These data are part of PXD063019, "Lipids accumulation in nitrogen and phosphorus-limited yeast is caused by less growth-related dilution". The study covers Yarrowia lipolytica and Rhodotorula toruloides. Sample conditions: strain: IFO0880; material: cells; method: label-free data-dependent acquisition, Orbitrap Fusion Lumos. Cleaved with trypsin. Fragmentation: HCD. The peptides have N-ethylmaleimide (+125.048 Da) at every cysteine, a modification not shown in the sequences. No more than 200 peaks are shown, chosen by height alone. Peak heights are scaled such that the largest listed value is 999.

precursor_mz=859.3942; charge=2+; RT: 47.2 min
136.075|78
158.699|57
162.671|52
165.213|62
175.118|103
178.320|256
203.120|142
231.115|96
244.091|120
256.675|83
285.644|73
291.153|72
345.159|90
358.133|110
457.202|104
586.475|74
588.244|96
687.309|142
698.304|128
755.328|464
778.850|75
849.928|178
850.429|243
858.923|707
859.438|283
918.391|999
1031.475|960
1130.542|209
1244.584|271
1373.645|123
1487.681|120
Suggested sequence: MVNENVIYGGSESYR
Est. probability: 99%
Mass error: -2.3 ppm | Intensity explained: 64% | Backbone bonds with an ion: 9 of 14 | Measured neutral mass: 1716.774 Da
Annotated peaks:
918.391	y8
1031.475	y9
755.328	y7
1244.584	y11
1130.542	y10
203.120	a2
687.309	b6
698.304	y6
1487.681	y13
244.091	internal NE
358.133	internal NEN
457.202	internal VNEN
175.118	y1
231.115	b2
588.244	b5
345.159	b3
136.075	Y immonium